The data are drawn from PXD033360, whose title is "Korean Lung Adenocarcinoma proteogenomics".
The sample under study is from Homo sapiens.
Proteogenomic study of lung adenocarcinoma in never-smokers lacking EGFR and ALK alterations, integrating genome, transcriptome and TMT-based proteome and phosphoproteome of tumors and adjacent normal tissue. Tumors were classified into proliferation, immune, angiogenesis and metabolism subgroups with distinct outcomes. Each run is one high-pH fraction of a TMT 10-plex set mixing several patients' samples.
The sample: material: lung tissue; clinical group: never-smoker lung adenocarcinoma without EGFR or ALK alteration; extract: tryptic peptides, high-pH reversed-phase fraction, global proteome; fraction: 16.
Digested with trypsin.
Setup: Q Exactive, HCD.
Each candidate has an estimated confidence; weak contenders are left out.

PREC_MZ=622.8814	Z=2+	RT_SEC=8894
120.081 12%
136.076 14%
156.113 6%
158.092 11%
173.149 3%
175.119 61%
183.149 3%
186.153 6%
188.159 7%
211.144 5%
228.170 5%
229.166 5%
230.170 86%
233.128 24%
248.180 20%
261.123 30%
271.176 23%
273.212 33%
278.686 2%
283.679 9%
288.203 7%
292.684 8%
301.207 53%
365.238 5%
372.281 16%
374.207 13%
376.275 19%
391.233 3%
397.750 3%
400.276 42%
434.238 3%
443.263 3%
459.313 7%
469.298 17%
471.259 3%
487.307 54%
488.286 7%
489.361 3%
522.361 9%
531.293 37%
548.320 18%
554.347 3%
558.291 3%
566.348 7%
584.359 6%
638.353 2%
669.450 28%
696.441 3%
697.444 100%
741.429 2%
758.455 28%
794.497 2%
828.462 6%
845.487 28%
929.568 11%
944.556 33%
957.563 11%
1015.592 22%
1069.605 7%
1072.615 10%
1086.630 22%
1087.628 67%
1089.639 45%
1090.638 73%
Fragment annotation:
175.119: y1 +R
288.203: y2 +L
548.320: y4 +PY
758.455: y6 +PL
845.487: y7 +S
944.556: y8 +V
301.207: b1 +[TMT6plex]-A
400.276: b2 +V
487.307: b3 +S
584.359: b4 +P
697.444: b5 +L
794.497: b6 +P
957.563: b7 +Y
158.092: y1-NH3
271.176: y2-NH3
434.238: y3-NH3
531.293: y4-NH3
741.429: y6-NH3
828.462: y7-NH3
469.298: b3-H2O
566.348: b4-H2O
273.212: a1
372.281: a2
459.313: a3
669.450: a5
929.568: a7
183.149: internal PL-CO
211.144: internal PL
233.128: internal PY-CO
261.123: internal PY
374.207: internal LPY
471.259: internal PLPY
136.076: immonium Y
230.170: whole tag
Call: [TMT6plex]-AVSPLPYLR
Conf.: very strong, 99%
Modifications: a TMT 6/10/11-plex tag on the N-terminus | Molecular formula: C56[13C]4H98N13[15N]O14 | Intensity explained: 68% | Bonds covered: 8 of 8 | Order taken from the database: none